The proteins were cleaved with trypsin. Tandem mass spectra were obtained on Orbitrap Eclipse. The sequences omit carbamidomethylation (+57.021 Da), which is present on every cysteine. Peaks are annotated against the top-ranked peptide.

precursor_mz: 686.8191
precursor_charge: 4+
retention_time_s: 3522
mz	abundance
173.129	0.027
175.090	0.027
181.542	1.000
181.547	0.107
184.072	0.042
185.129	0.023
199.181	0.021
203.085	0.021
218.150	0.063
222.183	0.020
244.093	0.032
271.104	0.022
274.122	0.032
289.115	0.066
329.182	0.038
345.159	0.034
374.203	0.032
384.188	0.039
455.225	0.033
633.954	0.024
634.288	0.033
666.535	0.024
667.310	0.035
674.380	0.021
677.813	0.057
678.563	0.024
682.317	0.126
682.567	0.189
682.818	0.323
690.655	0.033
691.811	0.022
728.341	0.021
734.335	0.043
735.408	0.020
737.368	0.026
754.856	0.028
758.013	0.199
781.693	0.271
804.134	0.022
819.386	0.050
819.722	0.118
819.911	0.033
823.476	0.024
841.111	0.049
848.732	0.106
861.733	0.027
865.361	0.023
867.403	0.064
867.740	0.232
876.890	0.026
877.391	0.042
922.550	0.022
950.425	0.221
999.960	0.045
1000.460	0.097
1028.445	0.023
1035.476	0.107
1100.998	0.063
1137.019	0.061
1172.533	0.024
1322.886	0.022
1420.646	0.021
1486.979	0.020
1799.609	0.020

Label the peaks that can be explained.
y2 +AK 218.150
y7 865.361
y12^2 754.856
y14^2 +ED 876.890
y15^2 +F 950.425
y15^3 633.954
y16^2 +V 999.960
y17^2 +A 1035.476
y17^3 690.655
y18^2 +M 1100.998
y19^3 +A 758.013
y20^3 +A 781.693
y21^3 +L 819.386
y23^3 +GS 867.403
b4 289.115
y3-H2O 329.182
b3-H2O 184.072
b4-H2O 271.104
b5-H2O 384.188
b6-H2O 455.225
b9-H2O 728.341
precursor-H2O^4 682.317
precursor-NH3^4 682.567
int AM-CO 175.090
int LA 185.129
int AM 203.085
int AAM 274.122
int AAMA 345.159
y15^3 isotope 634.288
precursor-NH3^4 isotope 682.818
y21^3 isotope 819.722
y14^2 isotope 877.391
y16^2 isotope 1000.460

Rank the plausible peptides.
GSGSLAAMAVFEDKFRPDMEEEEAK, 99%

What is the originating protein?
Proteasome subunit beta type-7 (PSMB7, Q99436), residues 171 to 195.

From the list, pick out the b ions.
b4.

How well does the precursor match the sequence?
The error is +0.1 ppm relative to the theoretical m/z of 686.8190.